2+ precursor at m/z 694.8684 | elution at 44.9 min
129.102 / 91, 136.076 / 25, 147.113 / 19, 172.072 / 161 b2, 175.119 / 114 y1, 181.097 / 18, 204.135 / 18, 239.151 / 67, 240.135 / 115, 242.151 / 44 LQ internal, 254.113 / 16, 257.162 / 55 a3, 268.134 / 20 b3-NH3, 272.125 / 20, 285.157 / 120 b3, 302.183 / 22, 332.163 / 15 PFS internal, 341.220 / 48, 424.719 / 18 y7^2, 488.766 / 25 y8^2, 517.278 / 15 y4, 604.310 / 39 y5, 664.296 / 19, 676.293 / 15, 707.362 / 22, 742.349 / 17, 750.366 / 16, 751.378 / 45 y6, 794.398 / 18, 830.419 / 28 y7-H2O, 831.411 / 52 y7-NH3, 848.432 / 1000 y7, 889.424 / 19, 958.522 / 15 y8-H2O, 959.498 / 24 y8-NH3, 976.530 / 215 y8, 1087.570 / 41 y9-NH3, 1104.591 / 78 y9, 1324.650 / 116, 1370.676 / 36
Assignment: GNLQKPFSVNER
Match confidence: 99%
Modifications: none
Theoretical neutral mass: 1387.7208 Da
Backbone bonds with an ion: 8 of 11
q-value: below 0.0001
Precursor neutral mass: 1387.722 Da

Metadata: Conditions of this sample: organism: Cuerna striata; material: spermatostyles (pooled from several males); extract: SDS-PAGE gel slice, in-gel tryptic digest; fraction: gel slice 3. Digestion enzyme: trypsin. Data acquired on Orbitrap Fusion Lumos.